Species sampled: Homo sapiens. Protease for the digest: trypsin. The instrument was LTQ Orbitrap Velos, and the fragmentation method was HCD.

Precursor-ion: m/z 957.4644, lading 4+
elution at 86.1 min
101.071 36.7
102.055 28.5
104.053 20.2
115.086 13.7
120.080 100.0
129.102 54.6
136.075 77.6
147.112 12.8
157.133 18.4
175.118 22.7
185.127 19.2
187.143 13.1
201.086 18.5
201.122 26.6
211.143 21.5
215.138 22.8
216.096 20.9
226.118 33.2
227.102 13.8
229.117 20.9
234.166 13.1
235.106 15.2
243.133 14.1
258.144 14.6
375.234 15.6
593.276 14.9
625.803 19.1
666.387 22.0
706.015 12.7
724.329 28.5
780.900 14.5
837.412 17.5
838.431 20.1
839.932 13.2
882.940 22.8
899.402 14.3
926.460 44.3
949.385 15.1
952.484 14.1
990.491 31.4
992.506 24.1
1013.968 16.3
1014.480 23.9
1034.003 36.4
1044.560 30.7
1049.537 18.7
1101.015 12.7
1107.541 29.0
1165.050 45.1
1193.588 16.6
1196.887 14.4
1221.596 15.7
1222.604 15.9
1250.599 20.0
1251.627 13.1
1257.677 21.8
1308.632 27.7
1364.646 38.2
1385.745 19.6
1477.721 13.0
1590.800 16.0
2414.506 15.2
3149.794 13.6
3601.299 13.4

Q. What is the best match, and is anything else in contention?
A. LAYSSAMLSSAESSLDFSQSSSLLNGGSGPGGDYKLSR [highly likely, 90%]

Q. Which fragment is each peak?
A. imm. F at 120.080 | imm. Y at 136.075 | y23 2+ at 1165.050 | y19 2+ at 926.460 | y14 at 1364.646 | imm. Q at 101.071 | y21 2+ at 1034.003 | y20 2+ at 990.491 | y22 2+ at 1107.541 | b7 at 724.329 | imm. E at 102.055 | y26 2+ at 1308.632 | int(LS) at 201.122 | y9 at 992.506 | y18 2+ at 882.940 | y1 at 175.118 | y5 at 666.387 | int(LD) at 229.117 | int(SQ) at 216.096 | imm. M at 104.053 | y7 at 838.431 | y13 at 1250.599 | b2 at 185.127 | y13 2+ at 625.803 | y10 at 1049.537 | int(AE) at 201.086 | a2 at 157.133 | b8 at 837.412 | y12 at 1193.588 | y16 at 1590.800 | y24 2+ at 1221.596 | y3 at 375.234 | int(AY) at 235.106 | b6 at 593.276 | y15 at 1477.721